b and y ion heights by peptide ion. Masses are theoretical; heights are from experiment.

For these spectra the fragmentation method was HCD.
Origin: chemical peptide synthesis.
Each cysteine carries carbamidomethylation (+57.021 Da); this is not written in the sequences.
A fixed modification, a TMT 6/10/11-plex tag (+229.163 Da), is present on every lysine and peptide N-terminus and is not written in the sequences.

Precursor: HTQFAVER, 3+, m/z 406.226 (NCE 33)
[175.119,76%] <y1+>
[184.118,33%] <b1++>
[202.119,2%] <y3++>
[234.642,20%] <b2++>
[298.671,46%] <b3++>
[304.162,28%] <y2+>
[367.229,86%] <b1+>
[372.206,13%] <b4++>
[403.230,58%] <y3+>
[407.724,5%] <b5++>
[468.277,37%] <b2+>
[474.267,100%] <y4+>
[596.335,25%] <b3+>
[621.336,80%] <y5+>
[749.394,6%] <y6+>

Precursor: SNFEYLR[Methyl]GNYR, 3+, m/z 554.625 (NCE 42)
[175.119,73%] <y1+>
[317.202,23%] <b1+>
[338.182,13%] <y2+>
[340.185,3%] <y5++>
[396.727,4%] <y6++>
[431.245,100%] <b2+>
[452.225,8%] <y3+>
[478.259,29%] <y7++>
[509.247,78%] <y4+>
[542.780,3%] <y8++>
[577.314,6%] <b7++>
[578.314,66%] <b3+>
[605.825,4%] <b8++>
[616.315,6%] <y9++>
[662.846,15%] <b9++>
[673.336,6%] <y10++>
[679.363,22%] <y5+>
[707.356,79%] <b4+>
[744.378,12%] <b10++>
[870.419,21%] <b5+>
[955.511,2%] <y7+>
[983.504,5%] <b6+>

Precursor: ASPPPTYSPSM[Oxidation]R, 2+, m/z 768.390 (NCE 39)
[175.119,15%] <y1+>
[301.207,65%] <b1+>
[388.239,100%] <b2+>
[485.292,7%] <b3+>
[526.247,8%] <y9++>
[574.774,6%] <y10++>
[593.271,3%] <y5+>
[780.445,10%] <b6+>
[943.509,11%] <b7+>
[954.435,4%] <y8+>
[1030.541,16%] <b8+>
[1051.488,5%] <y9+>
[1148.541,5%] <y10+>

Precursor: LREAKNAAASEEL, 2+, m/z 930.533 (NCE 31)
[261.145,2%] <y2+>
[343.254,3%] <b1+>
[477.219,2%] <y4+>
[499.355,5%] <b2+>
[585.872,12%] <b6++>
[621.390,19%] <b7++>
[628.398,6%] <b3+>
[656.909,35%] <b8++>
[692.427,44%] <b9++>
[699.435,2%] <b4+>
[735.943,24%] <b10++>
[759.410,2%] <y12++>
[800.465,75%] <b11++>
[864.986,100%] <b12++>
[1056.693,2%] <b5+>
[1161.631,2%] <y9+>
[1232.668,5%] <y10+>
[1312.810,3%] <b8+>
[1361.711,2%] <y11+>
[1383.847,2%] <b9+>
[1517.812,2%] <y12+>

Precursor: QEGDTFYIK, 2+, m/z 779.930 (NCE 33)
[358.229,55%] <b1+>
[376.276,90%] <y1+>
[487.271,48%] <b2+>
[489.360,39%] <y2+>
[544.293,11%] <b3+>
[652.423,34%] <y3+>
[659.320,100%] <b4+>
[760.367,34%] <b5+>
[799.492,22%] <y4+>
[900.539,74%] <y5+>
[907.436,47%] <b6+>
[1015.566,10%] <y6+>
[1070.499,54%] <b7+>
[1072.588,38%] <y7+>
[1183.583,43%] <b8+>
[1201.630,45%] <y8+>

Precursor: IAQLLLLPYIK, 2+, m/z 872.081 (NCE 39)
[343.254,31%] <b1+>
[376.276,44%] <y1+>
[414.291,24%] <b2+>
[489.360,23%] <y2+>
[542.350,30%] <b3+>
[652.423,7%] <y3+>
[655.434,32%] <b4+>
[749.476,100%] <y4+>
[768.518,40%] <b5+>
[862.560,22%] <y5+>
[881.602,29%] <b6+>
[975.644,9%] <y6+>
[994.686,14%] <b7+>
[1088.728,5%] <y7+>
[1201.812,2%] <y8+>

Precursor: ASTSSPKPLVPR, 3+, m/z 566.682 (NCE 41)
[175.119,82%] <y1+>
[272.172,40%] <y2+>
[301.207,26%] <b1+>
[371.240,8%] <y3+>
[388.239,12%] <b2+>
[484.324,4%] <y4+>
[489.287,12%] <b3+>
[518.347,21%] <y7++>
[559.335,100%] <b7++>
[561.863,9%] <y8++>
[576.319,19%] <b4+>
[581.377,43%] <y5+>
[607.861,12%] <b8++>
[655.903,11%] <y10++>
[663.351,32%] <b5+>
[664.403,54%] <b9++>
[699.419,24%] <y11++>
[713.937,16%] <b10++>
[762.464,10%] <b11++>
[1035.688,16%] <y7+>
[1122.720,5%] <y8+>
[1209.752,7%] <y9+>

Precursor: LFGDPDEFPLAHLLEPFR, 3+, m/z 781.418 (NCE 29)
[175.119,10%] <y1+>
[322.187,4%] <y2+>
[343.254,10%] <b1+>
[419.240,35%] <y3+>
[456.259,15%] <y7++>
[490.323,5%] <b2+>
[491.777,7%] <y8++>
[547.344,3%] <b3+>
[548.283,11%] <y4+>
[596.846,30%] <y10++>
[661.367,33%] <y5+>
[662.371,100%] <b4+>
[670.380,8%] <y11++>
[734.901,2%] <y12++>
[759.424,2%] <b5+>
[774.451,30%] <y6+>
[784.901,6%] <b12++>
[840.941,7%] <y14++>
[841.443,28%] <b13++>
[874.451,25%] <b6+>
[897.985,2%] <b14++>
[911.510,29%] <y7+>
[962.506,2%] <b15++>
[982.547,15%] <y8+>
[1003.493,42%] <b7+>
[1095.631,8%] <y9+>
[1150.562,27%] <b8+>
[1192.684,23%] <y10+>
[1339.752,2%] <y11+>
[1360.699,2%] <b10+>
[1431.736,5%] <b11+>

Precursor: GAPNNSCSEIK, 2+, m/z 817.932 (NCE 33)
[287.192,31%] <b1+>
[358.229,100%] <b2+>
[376.276,65%] <y1+>
[489.360,37%] <y2+>
[618.402,12%] <y3+>
[639.321,17%] <y9++>
[683.367,13%] <b5+>
[705.434,12%] <y4+>
[865.465,15%] <y5+>
[952.497,15%] <y6+>
[1146.505,37%] <b9+>
[1259.589,27%] <b10+>
[1277.636,87%] <y9+>

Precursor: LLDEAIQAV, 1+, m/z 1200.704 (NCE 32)
[317.182,1%] <y3+>
[343.254,24%] <b1+>
[456.338,19%] <b2+>
[571.365,59%] <b3+>
[700.408,59%] <b4+>
[771.445,100%] <b5+>
[884.529,58%] <b6+>
[1012.588,43%] <b7+>
[1083.625,19%] <b8+>

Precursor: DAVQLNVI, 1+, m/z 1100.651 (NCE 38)
[345.197,59%] <b1+>
[416.234,90%] <b2+>
[515.303,84%] <b3+>
[643.361,100%] <b4+>
[756.445,28%] <b5+>
[870.488,31%] <b6+>
[969.557,5%] <b7+>

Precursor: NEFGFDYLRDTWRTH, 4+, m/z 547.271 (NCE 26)
[156.077,7%] <y1+>
[344.213,8%] <b1+>
[350.680,10%] <y5++>
[413.226,2%] <y3+>
[416.548,7%] <y9+++>
[454.890,6%] <y10+++>
[473.256,100%] <b2+>
[486.244,3%] <y7++>
[503.913,22%] <y11+++>
[522.920,16%] <y12+++>
[571.943,4%] <y13+++>
[599.305,2%] <y4+>
[620.324,16%] <b3+>
[624.318,34%] <y9++>
[643.986,1%] <b13+++>
[677.346,54%] <b4+>
[677.669,2%] <b14+++>
[681.831,85%] <y10++>
[700.353,2%] <y5+>
[743.862,7%] <b10++>
[755.365,34%] <y11++>
[783.876,95%] <y12++>
[824.414,2%] <b5+>
[857.410,3%] <y13++>
[939.441,3%] <b6+>

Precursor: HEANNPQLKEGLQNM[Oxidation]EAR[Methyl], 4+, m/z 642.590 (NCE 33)
[189.135,7%] <y1+>
[248.639,17%] <b2++>
[260.172,17%] <y2+>
[268.628,1%] <y4++>
[284.158,19%] <b3++>
[325.650,3%] <y5++>
[341.180,44%] <b4++>
[367.229,22%] <b1+>
[389.214,10%] <y3+>
[389.679,54%] <y6++>
[398.201,83%] <b5++>
[446.221,4%] <y7++>
[446.727,32%] <b6++>
[474.732,1%] <y8++>
[496.272,21%] <b2+>
[497.621,4%] <b9+++>
[510.757,22%] <b7++>
[536.250,8%] <y4+>
[540.635,2%] <b10+++>
[559.642,3%] <b11+++>
[567.309,29%] <b3+>
[591.656,100%] <y13+++>
[629.670,1%] <y14+++>
[640.023,1%] <b13+++>
[650.293,29%] <y5+>
[681.352,43%] <b4+>
[717.882,46%] <y10++>
[734.378,4%] <y17+++>
[745.928,6%] <b9++>
[774.424,68%] <y11++>
[778.351,41%] <y6+>
[795.395,87%] <b5+>
[810.449,5%] <b10++>
[838.454,24%] <y12++>
[838.960,23%] <b11++>
[886.980,77%] <y13++>
[891.435,3%] <y7+>
[892.447,2%] <b6+>
[895.502,6%] <b12++>
[944.001,3%] <y14++>
[948.457,11%] <y8+>
[959.531,2%] <b13++>
[1001.023,2%] <y15++>
[1020.506,1%] <b7+>
[1077.499,8%] <y9+>

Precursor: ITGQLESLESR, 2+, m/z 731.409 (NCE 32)
[175.119,31%] <y1+>
[262.151,85%] <y2+>
[343.254,61%] <b1+>
[391.194,4%] <y3+>
[444.302,21%] <b2+>
[501.323,9%] <b3+>
[504.278,5%] <y4+>
[591.310,36%] <y5+>
[629.382,39%] <b4+>
[720.352,11%] <y6+>
[742.466,23%] <b5+>
[833.436,14%] <y7+>
[871.509,46%] <b6+>
[958.541,36%] <b7+>
[961.495,5%] <y8+>
[1018.516,33%] <y9+>
[1071.625,14%] <b8+>
[1119.564,100%] <y10+>
[1200.667,45%] <b9+>
[1287.699,18%] <b10+>